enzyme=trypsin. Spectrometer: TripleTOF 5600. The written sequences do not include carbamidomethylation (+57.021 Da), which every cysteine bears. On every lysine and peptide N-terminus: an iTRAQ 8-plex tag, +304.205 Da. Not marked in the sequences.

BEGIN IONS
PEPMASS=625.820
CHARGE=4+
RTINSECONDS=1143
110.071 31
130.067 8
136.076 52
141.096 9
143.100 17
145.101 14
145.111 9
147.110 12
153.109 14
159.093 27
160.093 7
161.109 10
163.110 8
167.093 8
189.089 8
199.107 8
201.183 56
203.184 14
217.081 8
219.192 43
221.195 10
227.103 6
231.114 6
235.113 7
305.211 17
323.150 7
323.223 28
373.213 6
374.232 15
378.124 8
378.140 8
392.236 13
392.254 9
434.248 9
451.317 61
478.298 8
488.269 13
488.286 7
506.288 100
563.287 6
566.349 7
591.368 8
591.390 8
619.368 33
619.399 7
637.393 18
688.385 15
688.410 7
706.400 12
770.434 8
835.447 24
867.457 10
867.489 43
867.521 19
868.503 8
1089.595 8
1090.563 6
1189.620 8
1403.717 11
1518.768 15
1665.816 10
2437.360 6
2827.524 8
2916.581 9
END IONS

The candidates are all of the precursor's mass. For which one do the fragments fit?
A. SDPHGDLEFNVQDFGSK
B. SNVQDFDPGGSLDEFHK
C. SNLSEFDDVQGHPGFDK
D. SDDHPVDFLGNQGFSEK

Option C. How many b and y ions match? 1 for A, 2 for B, 13 for C and 1 for D.

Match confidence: very strong, 99%
Assigned peaks:
451.317,y1+
566.349,y2+
770.434,y4+
867.489,y5+
434.248,y5++
1189.620,y8+
1403.717,y10+
1518.768,y11+
1665.816,y12+
506.288,b2+
619.368,b3+
706.400,b4+
835.447,b5+
488.269,b2-H2O+
688.385,b4-H2O+
478.298,a2+
591.368,a3+
189.089,internal-SE-CO
217.081,internal-SE
110.071,imm H
305.211,cleaved tag